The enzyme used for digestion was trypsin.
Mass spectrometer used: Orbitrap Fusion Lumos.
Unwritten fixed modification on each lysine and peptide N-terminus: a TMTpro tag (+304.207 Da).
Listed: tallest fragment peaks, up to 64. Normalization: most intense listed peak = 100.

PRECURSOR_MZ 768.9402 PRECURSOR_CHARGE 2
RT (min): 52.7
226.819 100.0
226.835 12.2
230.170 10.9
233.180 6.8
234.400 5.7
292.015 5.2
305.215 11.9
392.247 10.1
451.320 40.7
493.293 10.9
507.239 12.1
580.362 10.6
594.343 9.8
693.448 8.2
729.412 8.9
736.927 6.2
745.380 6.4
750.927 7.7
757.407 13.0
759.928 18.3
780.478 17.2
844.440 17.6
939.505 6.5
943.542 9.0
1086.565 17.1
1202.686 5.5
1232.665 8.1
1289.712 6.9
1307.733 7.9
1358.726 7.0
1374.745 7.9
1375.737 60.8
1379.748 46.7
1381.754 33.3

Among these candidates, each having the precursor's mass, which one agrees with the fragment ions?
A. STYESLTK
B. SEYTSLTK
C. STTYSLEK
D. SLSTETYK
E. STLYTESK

Answer: C

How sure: very strong, 99%
Assigned peaks: 451.320 y1; 844.440 b5; 780.478 y4; 1086.565 b7; 757.407 b4; 305.215 whole tag; 493.293 b2; 580.362 y2; 392.247 b1; 594.343 b3; 943.542 y5; 729.412 a4; 693.448 y3; 939.505 b6-H2O